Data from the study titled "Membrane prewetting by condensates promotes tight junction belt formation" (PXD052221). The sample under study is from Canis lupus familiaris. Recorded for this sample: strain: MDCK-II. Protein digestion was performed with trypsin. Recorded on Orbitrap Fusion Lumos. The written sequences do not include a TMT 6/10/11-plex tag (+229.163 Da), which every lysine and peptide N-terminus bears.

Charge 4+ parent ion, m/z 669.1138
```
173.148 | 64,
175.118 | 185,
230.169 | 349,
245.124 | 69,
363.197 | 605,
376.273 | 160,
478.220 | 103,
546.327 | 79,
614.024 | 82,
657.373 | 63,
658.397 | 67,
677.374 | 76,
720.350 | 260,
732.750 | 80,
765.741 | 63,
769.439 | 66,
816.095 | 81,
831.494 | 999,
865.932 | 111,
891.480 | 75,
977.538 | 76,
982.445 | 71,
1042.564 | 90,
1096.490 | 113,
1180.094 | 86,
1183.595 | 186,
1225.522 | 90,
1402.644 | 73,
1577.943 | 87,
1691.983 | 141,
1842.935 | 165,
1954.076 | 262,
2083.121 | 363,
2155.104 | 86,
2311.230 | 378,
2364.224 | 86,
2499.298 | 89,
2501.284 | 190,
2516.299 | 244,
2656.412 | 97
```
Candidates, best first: {"KEDIFKENFDELDTSR": "99%"}
Mods: only the fixed ones
Formula: C110[13C]12H192N25[15N]3O38
Theoretical neutral mass: 2672.4266 Da
Bond coverage: 10 of 15
Neutral mass: 2672.426 Da
Matched peaks:
| m/z | ion |
|---|---|
| 175.118 | y1 |
| 363.197 | y3 |
| 478.220 | y4 |
| 720.350 | y6 |
| 982.445 | y8 |
| 1096.490 | y9 |
| 1225.522 | y10 |
| 1842.935 | y13 |
| 831.494 | b3 |
| 546.327 | b5^2 |
| 1577.943 | b7 |
| 1691.983 | b8 |
| 1954.076 | b10 |
| 977.538 | b10^2 |
| 2083.121 | b11 |
| 2311.230 | b13 |
| 2499.298 | b15 |
| 245.124 | y2-17 |
| 230.169 | intact tag |